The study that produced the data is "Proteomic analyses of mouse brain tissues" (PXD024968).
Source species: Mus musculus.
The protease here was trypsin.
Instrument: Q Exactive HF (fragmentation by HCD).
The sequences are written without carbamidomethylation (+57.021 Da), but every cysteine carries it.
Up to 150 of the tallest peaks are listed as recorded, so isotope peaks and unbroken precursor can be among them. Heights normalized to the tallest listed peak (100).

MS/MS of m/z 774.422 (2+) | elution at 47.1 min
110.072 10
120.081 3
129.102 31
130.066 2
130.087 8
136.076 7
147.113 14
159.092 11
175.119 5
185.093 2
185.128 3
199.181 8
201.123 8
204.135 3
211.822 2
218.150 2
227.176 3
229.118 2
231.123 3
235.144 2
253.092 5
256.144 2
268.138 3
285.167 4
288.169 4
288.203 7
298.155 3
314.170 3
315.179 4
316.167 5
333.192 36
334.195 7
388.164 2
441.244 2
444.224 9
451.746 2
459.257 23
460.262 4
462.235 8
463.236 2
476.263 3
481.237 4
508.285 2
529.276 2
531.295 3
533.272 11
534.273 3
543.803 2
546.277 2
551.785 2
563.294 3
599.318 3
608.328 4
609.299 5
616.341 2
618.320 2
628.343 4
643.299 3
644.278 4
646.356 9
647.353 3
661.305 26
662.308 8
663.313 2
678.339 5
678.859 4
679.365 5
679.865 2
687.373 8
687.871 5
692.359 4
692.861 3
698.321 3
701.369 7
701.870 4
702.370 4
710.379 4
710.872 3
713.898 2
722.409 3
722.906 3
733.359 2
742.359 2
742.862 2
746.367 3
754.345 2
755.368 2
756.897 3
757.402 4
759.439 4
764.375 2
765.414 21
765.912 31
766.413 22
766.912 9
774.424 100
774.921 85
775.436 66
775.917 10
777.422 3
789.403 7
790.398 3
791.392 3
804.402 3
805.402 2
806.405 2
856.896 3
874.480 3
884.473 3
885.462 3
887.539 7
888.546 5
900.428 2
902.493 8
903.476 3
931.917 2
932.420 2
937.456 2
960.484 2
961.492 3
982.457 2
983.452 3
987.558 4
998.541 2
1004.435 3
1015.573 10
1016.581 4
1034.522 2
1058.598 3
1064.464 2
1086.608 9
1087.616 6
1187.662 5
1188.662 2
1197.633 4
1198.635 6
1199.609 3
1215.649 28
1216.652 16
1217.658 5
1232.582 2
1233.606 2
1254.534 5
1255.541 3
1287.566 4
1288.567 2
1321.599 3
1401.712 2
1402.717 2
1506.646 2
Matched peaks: 147.113: y1, 333.192: y2, 462.235: y3, 533.272: y4, 646.356: y5, 759.439: y6, 887.539: y7, 285.167: b2, 546.277: b4, 661.305: b5, 789.403: b6, 902.493: b7, 451.746: b7^2, 1015.573: b8, 508.285: b8^2, 1086.608: b9, 543.803: b9^2, 1215.649: b10, 608.328: b10^2, 701.369: b11^2, 129.102: y1-H2O, 130.087: y1-NH3, 315.179: y2-H2O, 316.167: y2-NH3, 444.224: y3-H2O, 628.343: y5-H2O, 268.138: b2-NH3, 643.299: b5-H2O, 644.278: b5-NH3, 884.473: b7-H2O, 885.462: b7-NH3, 998.541: b8-NH3, 1197.633: b10-H2O, 599.318: b10-H2O^2, 692.359: b11-H2O^2, 1187.662: a10, 765.414: p-H2O^2, 765.912: p-NH3^2, 774.424: p^2, 185.128: internal LA, 199.181: internal IL-CO, 227.176: internal IL, 314.170: internal LAE, 120.081: immonium F, 159.092: immonium W, 334.195: y2+i, 463.236: y3+i, 534.273: y4+i, 662.308: b5+i, 663.313: b5+2i, 692.861: b11-H2O^2+i, 701.870: b11^2+i, 702.370: b11^2+2i, 766.413: p-NH3^2+i, 766.912: p-NH3^2+2i, 774.921: p^2+i, 888.546: y7+i, 1016.581: b8+i, 1087.616: b9+i, 1188.662: a10+i, 1216.652: b10+i, 1217.658: b10+2i
Best match: QRNFDKILAEWK (confident)
Formula: C71H110N20O19
Explained intensity: 64%
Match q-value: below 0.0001
Neutral mass: 1546.829 Da
Residues whose order the peaks leave open: Q1-R2, N3-F4